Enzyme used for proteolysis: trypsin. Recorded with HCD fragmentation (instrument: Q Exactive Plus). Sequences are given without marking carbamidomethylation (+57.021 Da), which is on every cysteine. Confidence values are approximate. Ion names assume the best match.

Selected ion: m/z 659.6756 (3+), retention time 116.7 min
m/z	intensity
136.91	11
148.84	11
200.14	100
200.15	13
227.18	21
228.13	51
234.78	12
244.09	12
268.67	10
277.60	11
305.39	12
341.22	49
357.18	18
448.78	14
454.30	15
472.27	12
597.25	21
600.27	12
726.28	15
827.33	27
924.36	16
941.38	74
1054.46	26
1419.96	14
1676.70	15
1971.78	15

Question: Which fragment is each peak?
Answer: y4 = 597.25, y5 = 726.28, y6 = 827.33, y7 = 941.38, y8 = 1054.46, b2 = 228.13, b3 = 341.22, b4 = 454.30, y7-NH3 = 924.36, a2 = 200.14, IL internal = 227.18, DQ internal = 244.09, IDQ internal = 357.18

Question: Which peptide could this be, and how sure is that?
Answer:
#1 NILLIDQILNTEDCFR | 99%

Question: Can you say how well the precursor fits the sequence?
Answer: Computed m/z 659.6752, giving +0.6 ppm error.

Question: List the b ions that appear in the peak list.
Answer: b2, b3 and b4.

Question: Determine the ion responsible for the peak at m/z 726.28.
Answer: The peak at m/z 726.28 is y5: the last 5 residues (EDCFR), charge 1+.

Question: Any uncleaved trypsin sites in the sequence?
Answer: Count: 0.